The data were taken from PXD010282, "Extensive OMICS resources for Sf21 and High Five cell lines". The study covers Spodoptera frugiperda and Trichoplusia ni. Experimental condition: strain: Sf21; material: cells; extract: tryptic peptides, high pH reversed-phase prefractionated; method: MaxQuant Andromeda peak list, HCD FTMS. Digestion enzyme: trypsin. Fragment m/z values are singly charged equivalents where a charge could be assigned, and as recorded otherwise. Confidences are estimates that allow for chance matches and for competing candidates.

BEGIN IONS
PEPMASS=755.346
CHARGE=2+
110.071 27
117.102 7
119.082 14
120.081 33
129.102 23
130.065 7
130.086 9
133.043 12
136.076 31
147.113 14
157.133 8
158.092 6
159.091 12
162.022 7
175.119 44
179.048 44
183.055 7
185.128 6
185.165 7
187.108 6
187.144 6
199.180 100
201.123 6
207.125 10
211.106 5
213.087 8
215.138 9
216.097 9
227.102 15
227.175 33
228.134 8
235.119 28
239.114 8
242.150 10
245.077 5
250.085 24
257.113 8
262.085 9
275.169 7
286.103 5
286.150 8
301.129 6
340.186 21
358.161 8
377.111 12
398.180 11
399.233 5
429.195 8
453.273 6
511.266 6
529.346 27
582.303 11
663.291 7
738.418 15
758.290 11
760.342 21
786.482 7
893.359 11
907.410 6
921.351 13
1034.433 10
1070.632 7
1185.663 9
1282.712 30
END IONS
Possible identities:
1) IITC(+57.02)DFPHYLAC(+57.02): 99%
Molecular formula: C68H100N16O19S2
Theoretical neutral mass: 1508.6792 Da
Backbone bonds with an ion: 6 of 11
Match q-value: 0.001
Precursor neutral mass: 1508.677 Da
Termini: one end was not made by the enzyme
Residues the ladder does not order: T3-D5, H8-L10
Peak labels:
- imm H, 110.071
- imm F, 120.081
- imm C(cam), 133.043
- imm Y, 136.076
- y1, 179.048
- a2, 199.180
- b2, 227.175
- y2, 250.085
- internal TC(+57.02)D, 377.111
- internal PHY, 398.180
- internal PHYL, 511.266
- internal PHYLA, 582.303
- y5, 663.291
- y6, 760.342
- y7, 907.410